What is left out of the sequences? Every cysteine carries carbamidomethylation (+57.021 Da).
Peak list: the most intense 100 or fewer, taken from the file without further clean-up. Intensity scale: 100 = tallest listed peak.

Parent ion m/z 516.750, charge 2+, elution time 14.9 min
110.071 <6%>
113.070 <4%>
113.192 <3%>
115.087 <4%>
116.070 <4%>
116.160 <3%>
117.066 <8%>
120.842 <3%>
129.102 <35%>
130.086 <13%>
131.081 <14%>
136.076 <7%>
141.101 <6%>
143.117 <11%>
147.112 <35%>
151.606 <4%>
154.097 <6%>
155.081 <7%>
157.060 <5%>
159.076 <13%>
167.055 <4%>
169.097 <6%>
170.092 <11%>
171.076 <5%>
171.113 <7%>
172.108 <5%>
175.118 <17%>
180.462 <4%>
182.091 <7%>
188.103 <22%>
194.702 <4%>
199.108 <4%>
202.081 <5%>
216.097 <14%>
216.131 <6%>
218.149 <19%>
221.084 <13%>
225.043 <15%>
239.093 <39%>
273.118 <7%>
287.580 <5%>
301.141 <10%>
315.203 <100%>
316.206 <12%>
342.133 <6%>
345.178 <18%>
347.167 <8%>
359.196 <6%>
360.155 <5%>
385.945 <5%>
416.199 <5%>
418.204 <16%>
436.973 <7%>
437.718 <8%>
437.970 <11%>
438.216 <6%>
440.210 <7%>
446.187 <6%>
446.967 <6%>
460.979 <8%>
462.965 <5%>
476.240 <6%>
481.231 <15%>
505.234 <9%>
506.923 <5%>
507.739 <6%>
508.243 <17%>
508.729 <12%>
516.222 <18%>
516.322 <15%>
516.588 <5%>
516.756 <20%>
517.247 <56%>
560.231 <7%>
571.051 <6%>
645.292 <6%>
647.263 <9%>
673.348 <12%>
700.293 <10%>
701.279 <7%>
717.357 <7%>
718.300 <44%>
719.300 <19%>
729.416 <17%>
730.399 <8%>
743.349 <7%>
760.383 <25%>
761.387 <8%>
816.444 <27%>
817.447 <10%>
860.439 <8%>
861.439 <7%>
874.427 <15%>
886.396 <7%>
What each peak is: y1 (147.112); y2 (218.149); y3 (315.203); y6 (673.348); y7 (760.383); y8 (874.427); y8²⁺ (437.718); y9²⁺ (481.231); b2 (159.076); b3 (273.118); b4 (360.155); b7 (718.300); b9 (886.396); y1-H2O (129.102); y1-NH3 (130.086); y7-NH3 (743.349); b7-H2O (700.293); b7-NH3 (701.279); a2 (131.081); precursor-H2O²⁺ (507.739); precursor-NH3²⁺ (508.243); int PA-CO (141.101); int PA (169.097); int SN (202.081); int SKDD (446.187); y3 13C (316.206); y8²⁺ 13C (438.216); b7 13C (719.300); y7 13C (761.387)
Candidates, best first:
- ASNSKDDPAK | 0.99
Mods: none; Formula: C41H69N13O18; Theoretical neutral mass: 1031.4884 Da; Matched intensity: 43%; Bonds covered: 7 of 9; Specificity: one end was not made by the enzyme; Residues whose order the peaks leave open: K5-D7

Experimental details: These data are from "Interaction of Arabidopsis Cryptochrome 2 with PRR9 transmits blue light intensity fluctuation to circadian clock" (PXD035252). organism=Arabidopsis thaliana. Sample conditions: genotype: PRR9:PRR9-GFP transgenic; material: seedlings; treatment: blue light 40 µmol m-2 s-1; time: 5 h blue light from ZT0 (ZT5); medium: MS medium with 3% sucrose; extract: GFP-Trap immunoprecipitation of PRR9-GFP, on-bead trypsin digest. Proteins were digested with trypsin. For these measurements the instrument was Orbitrap Fusion Lumos and fragmentation was done by HCD.